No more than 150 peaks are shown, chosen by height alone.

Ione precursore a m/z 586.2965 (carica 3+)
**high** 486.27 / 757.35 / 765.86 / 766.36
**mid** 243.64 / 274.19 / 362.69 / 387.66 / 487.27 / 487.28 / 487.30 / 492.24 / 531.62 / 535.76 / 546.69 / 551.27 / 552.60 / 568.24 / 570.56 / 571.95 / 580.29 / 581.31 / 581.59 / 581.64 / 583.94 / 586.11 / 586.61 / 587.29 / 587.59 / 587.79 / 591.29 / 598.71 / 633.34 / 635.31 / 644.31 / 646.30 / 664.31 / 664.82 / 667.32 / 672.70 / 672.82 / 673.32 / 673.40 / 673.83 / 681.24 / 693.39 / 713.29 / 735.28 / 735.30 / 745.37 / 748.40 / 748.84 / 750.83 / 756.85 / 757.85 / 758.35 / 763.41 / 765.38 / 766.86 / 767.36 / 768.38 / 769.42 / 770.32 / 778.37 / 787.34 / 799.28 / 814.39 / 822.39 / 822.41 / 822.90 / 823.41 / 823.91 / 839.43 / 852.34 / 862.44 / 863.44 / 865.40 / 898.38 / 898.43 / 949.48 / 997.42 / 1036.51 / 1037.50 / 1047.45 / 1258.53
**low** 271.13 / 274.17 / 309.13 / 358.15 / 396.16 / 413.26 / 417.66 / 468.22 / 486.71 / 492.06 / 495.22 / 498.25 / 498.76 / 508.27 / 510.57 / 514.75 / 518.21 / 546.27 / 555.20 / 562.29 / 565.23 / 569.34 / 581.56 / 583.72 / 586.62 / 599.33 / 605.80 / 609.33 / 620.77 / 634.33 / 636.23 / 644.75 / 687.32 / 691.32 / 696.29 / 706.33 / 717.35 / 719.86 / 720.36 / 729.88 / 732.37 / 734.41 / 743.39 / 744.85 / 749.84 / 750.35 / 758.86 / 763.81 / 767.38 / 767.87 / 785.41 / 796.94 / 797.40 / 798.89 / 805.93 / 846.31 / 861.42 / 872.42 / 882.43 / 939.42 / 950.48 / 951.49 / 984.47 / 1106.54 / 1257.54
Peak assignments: y2+ +VR 274.19; y4+ +PD 486.27; y4++ 243.64; y5+ +F 633.34; y7+ +TQ 862.44; y8+ +S 949.48; y9+ +S 1036.51; y11++ +NH 644.31; y12++ +G 672.82; y13++ +W 765.86; y14++ +I 822.41; b3+ +IIW 413.26; b9++ 498.76; y6-H2O+ 743.39; y11-H2O++ 635.31; y12-NH3++ 664.31; y13-H2O++ 756.85; y13-NH3++ 757.35; b10-H2O+ 1106.54; prec-H2O+++ 580.29; internal GNH 309.13; internal WGN 358.15; internal WGNH 495.22; y4+ isotope 487.27; y12-NH3++ isotope 664.82; y12++ isotope 673.32; y12++ 2nd isotope 673.83; y13-NH3++ isotope 757.85; y13-NH3++ 2nd isotope 758.35; y13-NH3++ 3rd isotope 758.86; y13++ isotope 766.36; y13++ 2nd isotope 766.86; y13++ 3rd isotope 767.36; y14++ isotope 822.90; y14++ 2nd isotope 823.41; y14++ 3rd isotope 823.91; y7+ isotope 863.44; y8+ isotope 950.48; y8+ 2nd isotope 951.49
ID: IIWGNHSSTQFPDVR - 99%
PTMs: none
Chemical formula: C79H117N23O23
Theoretical neutral mass: 1755.8693 Da
Precursor mass error: -0.9 ppm
Matched intensity: 49%
Backbone bonds with an ion: 11 of 14
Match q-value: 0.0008
Termini: one end was not made by the enzyme
Order not fixed by the main ion series: N5-H6, P12-D13, V14-R15

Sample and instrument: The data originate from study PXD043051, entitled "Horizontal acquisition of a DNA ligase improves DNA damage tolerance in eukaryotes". Sample from Adineta vaga. Recorded for this sample: material: whole animal soluble protein extract. The enzyme used for digestion was trypsin. Instrument of acquisition: timsTOF Pro.